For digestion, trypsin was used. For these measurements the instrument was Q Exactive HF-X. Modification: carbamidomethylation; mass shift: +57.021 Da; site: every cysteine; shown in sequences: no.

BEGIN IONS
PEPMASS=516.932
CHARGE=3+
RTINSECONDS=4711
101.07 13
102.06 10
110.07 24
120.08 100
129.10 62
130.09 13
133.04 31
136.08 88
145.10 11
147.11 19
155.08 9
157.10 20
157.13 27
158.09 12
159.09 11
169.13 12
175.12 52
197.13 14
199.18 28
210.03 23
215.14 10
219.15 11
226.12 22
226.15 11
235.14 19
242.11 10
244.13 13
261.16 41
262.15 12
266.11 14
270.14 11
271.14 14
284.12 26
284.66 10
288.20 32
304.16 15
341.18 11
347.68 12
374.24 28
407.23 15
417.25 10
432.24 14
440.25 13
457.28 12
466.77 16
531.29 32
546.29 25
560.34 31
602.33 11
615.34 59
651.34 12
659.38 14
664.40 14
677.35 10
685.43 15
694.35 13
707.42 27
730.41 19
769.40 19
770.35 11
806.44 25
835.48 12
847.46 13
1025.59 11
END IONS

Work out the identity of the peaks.
147.11 [y(1)], 261.16 [y(2)], 374.24 [y(3)], 560.34 [y(5)], 197.13 [b(2)], 440.25 [b(5)], 129.10 [y(1)-H2O], 130.09 [y(1)-NH3], 244.13 [y(2)-NH3], 169.13 [a(2)], 270.14 [int. PTA], 271.14 [int. AAQ], 341.18 [int. PTAA], 101.07 [Imm-Q], 120.08 [Imm-F], 133.04 [Imm-C(cam)]

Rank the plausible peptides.
  VPTAAQGGCFSVLNK [confident]

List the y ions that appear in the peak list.
y1, y2, y3 and y5.

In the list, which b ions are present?
b2 and b5.

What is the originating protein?
Elongation factor EFG domain-containing protein (DPMN_107684, A0A9D4QL98, Dreissena polymorpha), residues 19 to 33.

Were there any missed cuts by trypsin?
None present.